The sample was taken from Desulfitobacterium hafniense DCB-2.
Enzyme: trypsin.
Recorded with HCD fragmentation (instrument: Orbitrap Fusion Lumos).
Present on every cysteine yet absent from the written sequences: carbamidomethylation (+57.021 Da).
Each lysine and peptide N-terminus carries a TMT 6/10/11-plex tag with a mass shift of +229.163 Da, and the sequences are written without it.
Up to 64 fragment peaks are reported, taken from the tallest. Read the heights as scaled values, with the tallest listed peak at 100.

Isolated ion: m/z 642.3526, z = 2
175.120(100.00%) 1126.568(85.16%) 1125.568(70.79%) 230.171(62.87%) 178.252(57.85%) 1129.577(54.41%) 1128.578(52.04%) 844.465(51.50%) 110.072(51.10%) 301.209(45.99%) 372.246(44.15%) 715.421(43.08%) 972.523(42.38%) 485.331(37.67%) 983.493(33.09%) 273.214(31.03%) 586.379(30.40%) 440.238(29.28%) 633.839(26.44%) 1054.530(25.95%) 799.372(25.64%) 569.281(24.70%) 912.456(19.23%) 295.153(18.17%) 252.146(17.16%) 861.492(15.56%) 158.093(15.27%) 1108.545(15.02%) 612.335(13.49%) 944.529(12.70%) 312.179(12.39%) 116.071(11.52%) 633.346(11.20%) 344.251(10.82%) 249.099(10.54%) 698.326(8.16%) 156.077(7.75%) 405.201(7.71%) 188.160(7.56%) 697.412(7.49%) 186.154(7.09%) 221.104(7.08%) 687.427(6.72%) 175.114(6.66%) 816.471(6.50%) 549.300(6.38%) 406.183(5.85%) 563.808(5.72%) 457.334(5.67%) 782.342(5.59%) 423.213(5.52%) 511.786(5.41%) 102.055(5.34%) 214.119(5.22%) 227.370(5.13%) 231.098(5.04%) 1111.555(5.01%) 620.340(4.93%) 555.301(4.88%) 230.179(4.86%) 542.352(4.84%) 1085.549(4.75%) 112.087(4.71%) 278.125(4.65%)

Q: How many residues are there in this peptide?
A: 9 residues long.

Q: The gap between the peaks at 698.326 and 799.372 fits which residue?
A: The separation is 101.046, consistent with threonine (T) at residue mass 101.048.

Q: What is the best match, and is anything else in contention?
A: AALTEEQHR
Confidence: 0.99

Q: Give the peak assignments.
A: 175.12 is y1 | 312.18 is y2 | 440.24 is y3 | 569.28 is y4 | 698.33 is y5 | 799.37 is y6 | 912.46 is y7 | 983.49 is y8 | 301.21 is b1 | 372.25 is b2 | 485.33 is b3 | 586.38 is b4 | 715.42 is b5 | 844.47 is b6 | 972.52 is b7 | 555.30 is b8^2 | 158.09 is y1-NH3 | 295.15 is y2-NH3 | 423.21 is y3-NH3 | 782.34 is y6-NH3 | 697.41 is b5-H2O | 273.21 is a1 | 344.25 is a2 | 457.33 is a3 | 687.43 is a5 | 816.47 is a6 | 944.53 is a7 | 633.35 is precursor-H2O^2 | 633.84 is precursor-NH3^2 | 231.10 is internal TE | 102.06 is immonium E | 110.07 is immonium H | 112.09 is immonium R-NH3 | 230.17 is cleaved tag

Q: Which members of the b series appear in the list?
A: b1, b2, b3, b4, b5, b6, b7 and b8.

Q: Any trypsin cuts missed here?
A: No missed sites.

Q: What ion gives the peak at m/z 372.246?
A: The identity of the m/z 372.246 peak is b2: the first 2 residues (AA), charge 1+.

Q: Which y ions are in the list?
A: y1, y2, y3, y4, y5, y6, y7 and y8.